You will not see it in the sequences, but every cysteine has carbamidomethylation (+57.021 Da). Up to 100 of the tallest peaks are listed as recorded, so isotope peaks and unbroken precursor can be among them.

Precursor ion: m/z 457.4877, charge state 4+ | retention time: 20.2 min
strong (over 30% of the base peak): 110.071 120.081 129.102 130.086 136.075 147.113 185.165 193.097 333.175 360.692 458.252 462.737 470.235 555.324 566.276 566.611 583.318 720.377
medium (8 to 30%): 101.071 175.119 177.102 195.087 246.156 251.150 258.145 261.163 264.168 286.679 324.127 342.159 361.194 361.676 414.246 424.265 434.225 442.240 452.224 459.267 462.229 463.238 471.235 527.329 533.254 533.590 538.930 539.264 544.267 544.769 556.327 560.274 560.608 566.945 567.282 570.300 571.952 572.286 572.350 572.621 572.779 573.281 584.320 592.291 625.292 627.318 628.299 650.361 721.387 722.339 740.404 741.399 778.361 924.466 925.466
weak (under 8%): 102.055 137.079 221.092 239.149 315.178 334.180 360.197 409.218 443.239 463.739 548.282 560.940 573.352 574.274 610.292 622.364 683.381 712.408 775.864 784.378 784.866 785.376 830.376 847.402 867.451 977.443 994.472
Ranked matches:
- LVRGEQGYGFHLHGEK | high
Mods: none | Monoisotopic mass: 1825.9224 Da | Share of listed intensity explained: 64% | Bonds covered: 12 of 15 | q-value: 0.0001 | Protein match: Na(+)/H(+) exchange regulatory cofactor NHE-RF2 (NHERF2, Q15599) | Protein positions: 14-29 | Measured neutral mass: 1825.922 Da | Order taken from the database: R3-E5, G14-E15
Interpreted peaks: 101.07: imm Q; 102.06: imm E; 110.07: imm H; 120.08: imm F; 129.10: y1-H2O; 130.09: y1-NH3; 136.08: imm Y; 137.08: imm Y M+1; 147.11: y1; 185.17: a2; 193.10: GY-CO internal; 195.09: HG internal; 221.09: GY internal; 251.15: HL internal; 258.15: y2-H2O; 324.13: HGE internal; 333.18: y3; 334.18: y3 M+1; 360.69: y6 2+; 361.19: y6 2+ M+1; 434.23: y7 2+; 442.24: VRGE internal; 452.22: y4-H2O; 462.74: y8 2+; 463.24: y8 2+ M+1; 463.74: y8 2+ M+2; 470.24: y4; 471.24: y4 M+1; 527.33: a5; 538.93: y14 3+; 539.26: y14 3+ M+1; 544.27: y9 2+; 544.77: y9 2+ M+1; 555.32: b5; 556.33: b5 M+1; 571.95: y15 3+; 572.29: y15 3+ M+1; 572.62: y15 3+ M+2; 572.78: y10 2+; 573.28: y10 2+ M+1; 583.32: y5; 584.32: y5 M+1; 628.30: y11-NH3 2+; 683.38: b6; 712.41: a7; 720.38: y6; 740.40: b7; 867.45: y7; 924.47: y8; 925.47: y8 M+1

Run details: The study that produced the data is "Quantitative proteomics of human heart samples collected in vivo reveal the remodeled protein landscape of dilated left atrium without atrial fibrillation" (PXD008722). Source species: Homo sapiens. Sample conditions: material: right atrium biopsy; clinical group: mitral valve regurgitation; fraction: 9. The proteins had been digested by trypsin. Setup: Q Exactive, HCD.